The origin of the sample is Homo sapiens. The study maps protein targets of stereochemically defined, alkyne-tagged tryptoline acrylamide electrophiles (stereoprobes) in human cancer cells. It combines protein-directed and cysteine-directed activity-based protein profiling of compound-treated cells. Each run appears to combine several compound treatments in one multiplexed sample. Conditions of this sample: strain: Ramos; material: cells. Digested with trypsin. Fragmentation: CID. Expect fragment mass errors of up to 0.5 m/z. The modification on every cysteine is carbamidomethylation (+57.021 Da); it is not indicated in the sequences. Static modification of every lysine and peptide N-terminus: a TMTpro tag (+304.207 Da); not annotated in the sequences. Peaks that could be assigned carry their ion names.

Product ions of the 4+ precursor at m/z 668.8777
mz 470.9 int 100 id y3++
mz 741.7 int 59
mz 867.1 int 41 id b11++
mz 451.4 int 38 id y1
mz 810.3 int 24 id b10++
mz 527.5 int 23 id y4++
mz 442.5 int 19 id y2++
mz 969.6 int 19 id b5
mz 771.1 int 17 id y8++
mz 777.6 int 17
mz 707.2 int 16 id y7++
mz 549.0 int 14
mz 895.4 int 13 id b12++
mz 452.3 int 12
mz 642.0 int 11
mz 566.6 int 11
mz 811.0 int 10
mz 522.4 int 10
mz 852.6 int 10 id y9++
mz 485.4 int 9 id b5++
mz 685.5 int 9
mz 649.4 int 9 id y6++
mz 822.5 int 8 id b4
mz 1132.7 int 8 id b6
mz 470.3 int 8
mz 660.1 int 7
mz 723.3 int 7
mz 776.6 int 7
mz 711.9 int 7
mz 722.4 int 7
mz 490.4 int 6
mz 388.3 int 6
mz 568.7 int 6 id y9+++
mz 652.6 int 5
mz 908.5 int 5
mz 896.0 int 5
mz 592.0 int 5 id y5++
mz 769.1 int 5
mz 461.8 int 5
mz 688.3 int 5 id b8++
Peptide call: FLQEFYQDDELGKK (firm)
PTMs: only the fixed ones
Calculated mass: 2671.4679 Da
Mass error: +5.2 ppm
Share of listed intensity explained: 61%
Backbone bonds with an ion: 10 of 13
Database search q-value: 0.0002
From protein: DNA replication licensing factor MCM7 (MCM7, P33993)
Protein positions: 16-29
Precursor neutral mass: 2671.482 Da
Stretches of unproven order: F1-E4